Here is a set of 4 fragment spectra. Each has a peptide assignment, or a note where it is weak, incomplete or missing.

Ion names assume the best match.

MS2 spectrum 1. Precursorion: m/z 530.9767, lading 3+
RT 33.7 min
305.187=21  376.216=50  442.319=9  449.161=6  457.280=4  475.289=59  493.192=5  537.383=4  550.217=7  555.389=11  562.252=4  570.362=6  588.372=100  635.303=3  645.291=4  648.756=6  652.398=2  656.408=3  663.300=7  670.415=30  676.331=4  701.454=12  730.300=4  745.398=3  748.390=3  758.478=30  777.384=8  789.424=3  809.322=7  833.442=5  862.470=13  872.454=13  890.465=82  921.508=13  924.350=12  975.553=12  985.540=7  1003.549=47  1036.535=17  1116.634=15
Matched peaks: 376.216 -> y4, 457.280 -> y5-H2O, 475.289 -> y5, 555.389 -> b5, 570.362 -> y6-H2O, 588.372 -> y6, 652.398 -> b6-H2O, 670.415 -> b6, 701.454 -> y7, 758.478 -> y8, 833.442 -> b7, 862.470 -> a8, 872.454 -> b8-H2O, 890.465 -> b8, 921.508 -> y9, 975.553 -> a9, 985.540 -> b9-H2O, 1003.549 -> b9, 1036.535 -> y10, 1116.634 -> b10
Sequences that fit:
- KVITLDM[+31.9898]GLLVAGTK | 0.90
Modifications: dioxidation on M7; Precursor error: +1.3 ppm; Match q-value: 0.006

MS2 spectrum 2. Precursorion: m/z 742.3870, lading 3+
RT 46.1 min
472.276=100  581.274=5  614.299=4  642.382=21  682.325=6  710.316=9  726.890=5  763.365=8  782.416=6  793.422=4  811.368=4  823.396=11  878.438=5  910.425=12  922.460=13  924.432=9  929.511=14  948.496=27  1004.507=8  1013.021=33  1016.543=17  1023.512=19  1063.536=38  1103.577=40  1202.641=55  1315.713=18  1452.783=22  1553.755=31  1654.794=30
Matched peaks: 472.276 -> y4, 642.382 -> y6, 726.890 -> y13^2, 782.416 -> y14-NH3^2, 910.425 -> b8, 929.511 -> y8, 948.496 -> y17^2, 1004.507 -> y18-NH3^2, 1013.021 -> y18^2, 1016.543 -> y9, 1023.512 -> b9, 1063.536 -> y19^2, 1103.577 -> y10, 1202.641 -> y11, 1315.713 -> y12, 1452.783 -> y13
Sequences that fit:
- VTESDIQHIVSSWTGIPVEK | 0.99
Modifications: none; Precursor error: +0.7 ppm; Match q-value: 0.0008; Cleavage: one end was not made by the enzyme

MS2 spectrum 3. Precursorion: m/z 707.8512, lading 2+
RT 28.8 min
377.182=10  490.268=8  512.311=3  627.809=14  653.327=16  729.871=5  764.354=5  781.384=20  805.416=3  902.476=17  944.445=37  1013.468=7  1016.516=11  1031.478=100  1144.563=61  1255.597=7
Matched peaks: 377.182 -> y3, 490.268 -> y4, 627.809 -> y10-H2O^2, 653.327 -> y5, 764.354 -> y6-NH3, 781.384 -> y6, 944.445 -> y7, 1013.468 -> y8-H2O, 1031.478 -> y8, 1144.563 -> y9, 1255.597 -> y10-NH3
Sequences that fit:
- AAQLSYQYISDR | 0.99
Modifications: none; Precursor error: -0.7 ppm; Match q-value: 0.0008; Cleavage: one end was not made by the enzyme

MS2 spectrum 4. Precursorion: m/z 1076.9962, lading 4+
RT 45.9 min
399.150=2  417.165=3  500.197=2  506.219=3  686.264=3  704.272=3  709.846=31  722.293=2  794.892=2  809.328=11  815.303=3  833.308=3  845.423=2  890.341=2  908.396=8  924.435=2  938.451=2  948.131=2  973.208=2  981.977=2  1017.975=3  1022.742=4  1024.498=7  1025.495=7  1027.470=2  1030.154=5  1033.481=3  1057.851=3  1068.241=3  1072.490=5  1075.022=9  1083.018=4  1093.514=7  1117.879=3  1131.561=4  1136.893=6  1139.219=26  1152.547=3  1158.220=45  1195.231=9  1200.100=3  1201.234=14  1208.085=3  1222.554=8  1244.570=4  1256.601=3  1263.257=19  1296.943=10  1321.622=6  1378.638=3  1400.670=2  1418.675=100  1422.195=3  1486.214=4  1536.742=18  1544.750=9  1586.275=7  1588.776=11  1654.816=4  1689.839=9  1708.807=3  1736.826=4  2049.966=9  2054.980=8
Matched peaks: 399.150 -> b4-H2O, 417.165 -> b4, 500.197 -> b5-H2O, 506.219 -> y4, 686.264 -> b7-H2O, 704.272 -> b7, 709.846 -> y12^2, 722.293 -> y6, 794.892 -> y14^2, 809.328 -> y7, 815.303 -> b8-H2O, 833.308 -> b8, 845.423 -> y15^2, 890.341 -> b9, 908.396 -> y8, 938.451 -> y16^2, 948.131 -> y25^3, 981.977 -> y17^2, 1025.495 -> y18^2, 1057.851 -> y28^3, 1072.490 -> prec-H2O^4, 1075.022 -> y19^2, 1093.514 -> y9, 1131.561 -> y20^2, 1139.219 -> y30^3, 1158.220 -> y31^3, 1195.231 -> b33^3, 1200.100 -> y21^2, 1201.234 -> y32^3, 1222.554 -> y10, 1263.257 -> y34^3, 1296.943 -> y35^3, 1321.622 -> y11, 1400.670 -> y12-H2O, 1418.675 -> y12, 1486.214 -> y26^2, 1536.742 -> y27^2, 1586.275 -> y28^2, 1588.776 -> y14, 1689.839 -> y15, 1736.826 -> y31^2, 2049.966 -> y18
Sequences that fit:
- AESETGEEGPM[+15.9949]VTESDIQHIVSSWTGIPVEK[+57.0215]VSTDESDR | 0.80
- AESETGEEGP[+15.9949]MVTESDIQHIVSSWTGIPVEK[+57.0215]VSTDESDR | 0.05

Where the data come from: Sample origin: Arabidopsis thaliana. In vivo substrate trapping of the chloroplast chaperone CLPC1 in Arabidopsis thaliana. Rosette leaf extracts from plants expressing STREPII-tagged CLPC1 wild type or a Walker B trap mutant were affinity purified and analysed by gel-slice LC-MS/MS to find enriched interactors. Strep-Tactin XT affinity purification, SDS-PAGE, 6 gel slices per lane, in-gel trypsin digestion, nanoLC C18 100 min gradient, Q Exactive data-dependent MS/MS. Sample details: material: rosette leaf, StrepTactin affinity eluate. Digestion protease: trypsin. MS used: Q Exactive.